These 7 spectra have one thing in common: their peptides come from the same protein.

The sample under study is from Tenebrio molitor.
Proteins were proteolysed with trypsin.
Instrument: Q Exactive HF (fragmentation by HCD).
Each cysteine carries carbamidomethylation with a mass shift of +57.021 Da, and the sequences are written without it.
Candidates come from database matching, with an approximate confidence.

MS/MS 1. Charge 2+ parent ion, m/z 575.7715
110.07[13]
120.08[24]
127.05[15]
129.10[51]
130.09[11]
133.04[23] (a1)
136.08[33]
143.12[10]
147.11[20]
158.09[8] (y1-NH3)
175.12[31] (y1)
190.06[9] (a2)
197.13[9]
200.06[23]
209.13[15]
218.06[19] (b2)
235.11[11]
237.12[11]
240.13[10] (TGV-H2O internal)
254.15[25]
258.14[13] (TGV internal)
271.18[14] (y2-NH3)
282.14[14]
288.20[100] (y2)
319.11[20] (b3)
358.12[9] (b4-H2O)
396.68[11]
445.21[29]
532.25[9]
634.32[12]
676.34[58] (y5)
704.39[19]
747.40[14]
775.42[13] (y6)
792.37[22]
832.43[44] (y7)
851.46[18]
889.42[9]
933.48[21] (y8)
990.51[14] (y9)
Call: CGTGVCLDIR
Reliability: firm, 99%
Not ruled out: none found

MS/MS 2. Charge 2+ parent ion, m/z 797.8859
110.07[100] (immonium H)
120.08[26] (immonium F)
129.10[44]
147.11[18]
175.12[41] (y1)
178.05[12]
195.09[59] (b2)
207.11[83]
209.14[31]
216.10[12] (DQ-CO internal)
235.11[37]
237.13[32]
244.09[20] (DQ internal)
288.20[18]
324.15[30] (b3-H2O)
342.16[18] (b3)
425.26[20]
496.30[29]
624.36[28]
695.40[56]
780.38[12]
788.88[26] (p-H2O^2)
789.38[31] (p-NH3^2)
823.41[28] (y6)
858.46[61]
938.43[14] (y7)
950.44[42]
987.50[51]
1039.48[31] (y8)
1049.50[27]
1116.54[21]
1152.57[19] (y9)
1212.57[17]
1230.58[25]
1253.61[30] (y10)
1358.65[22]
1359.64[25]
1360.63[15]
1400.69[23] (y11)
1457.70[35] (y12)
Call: HGFTLTDQYQTQR
Reliability: firm, 99%
Not ruled out: none found
Probably co-isolated: SFENEEYAQAHLR/2 at m/z 797.37, with b2 235.11, y2 288.20, y3 425.26, y4 496.30, y5 624.36, y6 695.40, y7 858.46, y8 987.50, y9 1116.54, y10 1230.58

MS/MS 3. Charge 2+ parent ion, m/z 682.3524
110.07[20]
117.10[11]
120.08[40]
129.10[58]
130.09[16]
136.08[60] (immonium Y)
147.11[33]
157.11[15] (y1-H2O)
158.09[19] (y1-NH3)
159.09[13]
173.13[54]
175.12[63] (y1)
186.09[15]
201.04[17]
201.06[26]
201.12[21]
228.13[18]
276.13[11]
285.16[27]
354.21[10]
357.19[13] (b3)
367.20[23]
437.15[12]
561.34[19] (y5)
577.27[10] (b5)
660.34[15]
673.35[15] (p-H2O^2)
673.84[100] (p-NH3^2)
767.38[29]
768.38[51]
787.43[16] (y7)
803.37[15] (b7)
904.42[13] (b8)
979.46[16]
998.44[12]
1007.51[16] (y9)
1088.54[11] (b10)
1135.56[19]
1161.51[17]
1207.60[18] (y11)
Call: RAEGYPETLATR
Reliability: firm, 99%
Not ruled out: none found

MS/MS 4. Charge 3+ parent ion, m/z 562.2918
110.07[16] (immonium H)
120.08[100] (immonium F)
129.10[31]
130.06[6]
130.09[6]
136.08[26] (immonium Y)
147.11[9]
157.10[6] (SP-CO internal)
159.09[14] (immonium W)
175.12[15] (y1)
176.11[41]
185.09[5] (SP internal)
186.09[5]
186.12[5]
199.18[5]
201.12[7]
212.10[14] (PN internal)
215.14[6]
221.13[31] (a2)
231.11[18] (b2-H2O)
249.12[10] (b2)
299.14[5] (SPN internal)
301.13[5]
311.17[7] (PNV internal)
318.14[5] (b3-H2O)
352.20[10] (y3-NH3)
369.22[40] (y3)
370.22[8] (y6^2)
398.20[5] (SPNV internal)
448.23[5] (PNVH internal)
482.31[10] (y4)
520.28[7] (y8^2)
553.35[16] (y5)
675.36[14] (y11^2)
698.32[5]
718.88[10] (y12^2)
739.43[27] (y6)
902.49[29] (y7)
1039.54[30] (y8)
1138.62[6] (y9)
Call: FTSPNVHYWALPPR
Reliability: firm, 99%
Not ruled out: none found

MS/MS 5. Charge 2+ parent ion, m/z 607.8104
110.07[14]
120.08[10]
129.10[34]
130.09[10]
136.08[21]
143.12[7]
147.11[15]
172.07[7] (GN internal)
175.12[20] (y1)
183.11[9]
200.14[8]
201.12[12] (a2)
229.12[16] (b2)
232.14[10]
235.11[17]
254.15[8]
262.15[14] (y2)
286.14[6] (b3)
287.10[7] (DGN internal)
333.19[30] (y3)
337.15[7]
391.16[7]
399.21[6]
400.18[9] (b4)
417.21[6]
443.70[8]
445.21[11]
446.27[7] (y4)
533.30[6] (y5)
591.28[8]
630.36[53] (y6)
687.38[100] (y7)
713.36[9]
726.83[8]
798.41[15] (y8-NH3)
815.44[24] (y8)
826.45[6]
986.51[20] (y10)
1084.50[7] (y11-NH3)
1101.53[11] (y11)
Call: LDGNQGPSLASR
Reliability: firm, 99%
Not ruled out: none found

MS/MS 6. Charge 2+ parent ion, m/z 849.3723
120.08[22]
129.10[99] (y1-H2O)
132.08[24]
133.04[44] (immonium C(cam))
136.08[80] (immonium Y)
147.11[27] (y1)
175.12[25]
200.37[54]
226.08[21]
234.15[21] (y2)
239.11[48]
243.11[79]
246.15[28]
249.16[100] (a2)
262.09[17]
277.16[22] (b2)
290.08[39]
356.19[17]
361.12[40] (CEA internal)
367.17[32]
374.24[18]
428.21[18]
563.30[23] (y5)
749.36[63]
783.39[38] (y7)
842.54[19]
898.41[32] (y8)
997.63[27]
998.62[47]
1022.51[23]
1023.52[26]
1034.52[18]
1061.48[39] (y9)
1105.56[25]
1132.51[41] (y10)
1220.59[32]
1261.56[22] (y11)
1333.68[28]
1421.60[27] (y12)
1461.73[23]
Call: YICEAYDGYTVESK
Reliability: firm, 99%
Not ruled out: none found

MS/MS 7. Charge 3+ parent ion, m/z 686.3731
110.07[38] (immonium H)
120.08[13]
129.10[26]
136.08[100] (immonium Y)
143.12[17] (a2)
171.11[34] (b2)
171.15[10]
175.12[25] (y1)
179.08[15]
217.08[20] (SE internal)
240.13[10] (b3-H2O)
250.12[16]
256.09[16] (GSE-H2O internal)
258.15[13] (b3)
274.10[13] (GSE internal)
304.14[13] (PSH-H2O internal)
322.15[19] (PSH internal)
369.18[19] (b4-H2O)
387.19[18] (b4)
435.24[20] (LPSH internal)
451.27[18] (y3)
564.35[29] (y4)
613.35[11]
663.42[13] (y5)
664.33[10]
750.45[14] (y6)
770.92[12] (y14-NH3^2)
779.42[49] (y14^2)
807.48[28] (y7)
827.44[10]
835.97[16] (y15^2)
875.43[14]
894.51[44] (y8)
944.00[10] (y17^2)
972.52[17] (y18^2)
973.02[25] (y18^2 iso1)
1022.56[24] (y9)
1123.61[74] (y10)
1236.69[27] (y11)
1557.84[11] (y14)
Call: LGSELPSHITQSGSVLYIR
Reliability: firm, 99%
Not ruled out: none found

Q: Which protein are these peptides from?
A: Basement membrane-specific heparan sulfate proteoglycan core protein (GEV33_012193, A0A8J6HA11).